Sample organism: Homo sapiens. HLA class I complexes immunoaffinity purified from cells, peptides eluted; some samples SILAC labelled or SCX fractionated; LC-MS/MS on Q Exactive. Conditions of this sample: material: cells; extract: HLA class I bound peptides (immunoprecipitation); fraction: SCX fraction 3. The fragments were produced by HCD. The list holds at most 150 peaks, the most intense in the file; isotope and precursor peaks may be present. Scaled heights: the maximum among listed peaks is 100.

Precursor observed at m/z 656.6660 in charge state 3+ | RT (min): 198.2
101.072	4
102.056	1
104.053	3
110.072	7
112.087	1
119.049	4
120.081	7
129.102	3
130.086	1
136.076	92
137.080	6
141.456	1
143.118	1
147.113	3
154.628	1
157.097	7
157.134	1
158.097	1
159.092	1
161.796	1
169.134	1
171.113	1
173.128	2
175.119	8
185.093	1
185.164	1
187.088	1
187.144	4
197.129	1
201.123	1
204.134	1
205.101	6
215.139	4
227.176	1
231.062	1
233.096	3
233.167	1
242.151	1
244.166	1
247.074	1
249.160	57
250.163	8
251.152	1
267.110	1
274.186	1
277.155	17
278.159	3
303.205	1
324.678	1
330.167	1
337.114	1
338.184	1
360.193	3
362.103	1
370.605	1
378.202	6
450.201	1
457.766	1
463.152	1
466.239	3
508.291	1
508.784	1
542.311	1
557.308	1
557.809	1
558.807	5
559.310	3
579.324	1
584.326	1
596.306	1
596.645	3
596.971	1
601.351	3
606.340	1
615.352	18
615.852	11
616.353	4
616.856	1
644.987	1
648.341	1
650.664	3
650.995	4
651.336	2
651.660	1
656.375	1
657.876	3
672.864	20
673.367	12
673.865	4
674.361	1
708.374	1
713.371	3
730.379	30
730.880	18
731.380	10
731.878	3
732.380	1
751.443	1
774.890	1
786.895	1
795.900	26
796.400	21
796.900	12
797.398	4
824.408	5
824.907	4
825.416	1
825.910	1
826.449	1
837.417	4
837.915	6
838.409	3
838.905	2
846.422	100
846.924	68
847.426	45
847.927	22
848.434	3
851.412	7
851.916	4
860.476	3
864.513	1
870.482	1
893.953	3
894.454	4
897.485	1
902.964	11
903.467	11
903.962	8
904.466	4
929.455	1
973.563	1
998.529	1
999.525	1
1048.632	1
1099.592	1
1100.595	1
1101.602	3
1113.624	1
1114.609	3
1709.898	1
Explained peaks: y1 at 175.119 | y2 at 274.186 | y5 at 601.351 | y8++ at 457.766 | y9++ at 508.291 | y10++ at 558.807 | y11++ at 615.352 | y12++ at 672.864 | y13++ at 730.379 | y14++ at 795.900 | y15++ at 846.422 | y16++ at 902.964 | b2 at 277.155 | b3 at 378.202 | y5-NH3 at 584.326 | y6-NH3 at 713.371 | y7-NH3 at 826.449 | y8-NH3 at 897.485 | y9-NH3 at 998.529 | y10-NH3 at 1099.592 | y11-H2O++ at 606.340 | y14-H2O++ at 786.895 | y15-H2O++ at 837.417 | y15-NH3++ at 837.915 | y16-H2O++ at 893.953 | y16-NH3++ at 894.454 | b3-H2O at 360.193 | a2 at 249.160 | precursor-H2O+++ at 650.664 | internal-LT-CO at 187.144 | internal-LT-H2O at 197.129 | internal-TM-CO at 205.101 | internal-LT at 215.139 | internal-DD at 231.062 | internal-TM at 233.096 | internal-MD at 247.074 | internal-DLT at 330.167 | internal-MDD at 362.103 | internal-TMDD at 463.152 | E immonium at 102.056 | M immonium at 104.053 | R-NH3 immonium at 112.087 | Y immonium at 136.076 | Y immonium M+1 at 137.080 | a2 M+1 at 250.163 | b2 M+1 at 278.159 | y10++ M+1 at 559.310 | y11++ M+1 at 615.852 | y11++ M+2 at 616.353 | y11++ M+3 at 616.856 | precursor-H2O+++ M+1 at 650.995 | y12++ M+1 at 673.367 | y12++ M+2 at 673.865 | y12++ M+3 at 674.361 | y13++ M+1 at 730.880 | y13++ M+2 at 731.380 | y13++ M+3 at 731.878 | y14++ M+1 at 796.400 | y14++ M+2 at 796.900 | y14++ M+3 at 797.398 | y15++ M+1 at 846.924 | y15++ M+2 at 847.426 | y15++ M+3 at 847.927 | y16++ M+1 at 903.467 | y16++ M+2 at 903.962 | y16++ M+3 at 904.466 | y9-NH3 M+1 at 999.525 | y10-NH3 M+1 at 1100.595
Suggested sequence: YLTMDDLTTALEGNRVR - 0.99
PTMs: none; Formula: C83H138N24O29S; Calculated mass: 1966.9782 Da; Mass error: -1.0 ppm; Share of listed intensity explained: 85%; Bond coverage: 12 of 16; Protein match: Branched-chain-amino-acid aminotransferase, cytosolic (BCAT1, P54687); Position in protein: 310-326; Taxon: Homo sapiens; Measured neutral mass: 1966.976 Da